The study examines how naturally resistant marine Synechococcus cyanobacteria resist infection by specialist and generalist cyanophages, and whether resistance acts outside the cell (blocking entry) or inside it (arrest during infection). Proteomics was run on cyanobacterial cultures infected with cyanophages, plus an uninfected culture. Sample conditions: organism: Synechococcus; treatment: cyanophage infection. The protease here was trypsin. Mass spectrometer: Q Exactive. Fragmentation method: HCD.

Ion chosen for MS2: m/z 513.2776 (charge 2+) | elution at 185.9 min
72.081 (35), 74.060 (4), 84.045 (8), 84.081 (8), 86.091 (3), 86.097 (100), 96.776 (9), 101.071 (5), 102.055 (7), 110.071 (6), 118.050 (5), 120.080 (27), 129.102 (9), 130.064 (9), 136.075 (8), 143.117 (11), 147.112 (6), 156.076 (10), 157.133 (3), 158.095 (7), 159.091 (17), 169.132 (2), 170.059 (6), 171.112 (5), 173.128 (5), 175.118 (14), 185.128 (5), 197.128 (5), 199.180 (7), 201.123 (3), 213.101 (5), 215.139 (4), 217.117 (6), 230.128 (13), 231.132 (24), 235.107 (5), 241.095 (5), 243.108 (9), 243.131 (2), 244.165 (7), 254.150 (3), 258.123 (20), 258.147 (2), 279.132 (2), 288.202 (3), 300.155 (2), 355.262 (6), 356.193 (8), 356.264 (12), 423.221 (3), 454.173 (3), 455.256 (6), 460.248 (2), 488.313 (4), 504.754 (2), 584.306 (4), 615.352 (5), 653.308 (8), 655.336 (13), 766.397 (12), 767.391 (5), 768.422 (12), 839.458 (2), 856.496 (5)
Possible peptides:
1. WAIAEVLSH 0.90
Theoretical neutral mass: 1024.5342 Da; Mass error: +6.3 ppm; Explained intensity: 51%; Measured neutral mass: 1024.541 Da; Termini: one end was not made by the enzyme
Ion assignments:
72.081 35 V immonium
74.060 4 unknown
84.045 8 E-H2O immonium
84.081 8 unknown
86.091 3 unknown
86.097 100 L/I immonium
96.776 9 unknown
101.071 5 unknown
102.055 7 E immonium
110.071 6 H immonium
118.050 5 unknown
120.080 27 unknown
129.102 9 unknown
130.064 9 unknown
136.075 8 unknown
143.117 11 unknown
147.112 6 unknown
156.076 10 y1+
157.133 3 internal AI-CO
158.095 7 unknown
159.091 17 W immonium
169.132 2 unknown
170.059 6 unknown
171.112 5 unknown
173.128 5 internal LS-CO
175.118 14 unknown
185.128 5 internal AI
197.128 5 unknown
199.180 7 unknown
201.123 3 internal LS
213.101 5 unknown
215.139 4 unknown
217.117 6 unknown
230.128 13 a2+
231.132 24 unknown
235.107 5 unknown
241.095 5 unknown
243.108 9 y2+
243.131 2 unknown
244.165 7 unknown
254.150 3 unknown
258.123 20 b2+
258.147 2 unknown
279.132 2 unknown
288.202 3 unknown
300.155 2 internal AEV
355.262 6 unknown
356.193 8 y3+
356.264 12 unknown
423.221 3 unknown
454.173 3 unknown
455.256 6 y4+
460.248 2 unknown
488.313 4 unknown
504.754 2 precursor-NH3++
584.306 4 y5+
615.352 5 unknown
653.308 8 unknown
655.336 13 y6+
766.397 12 unknown
767.391 5 unknown
768.422 12 y7+
839.458 2 y8+
856.496 5 unknown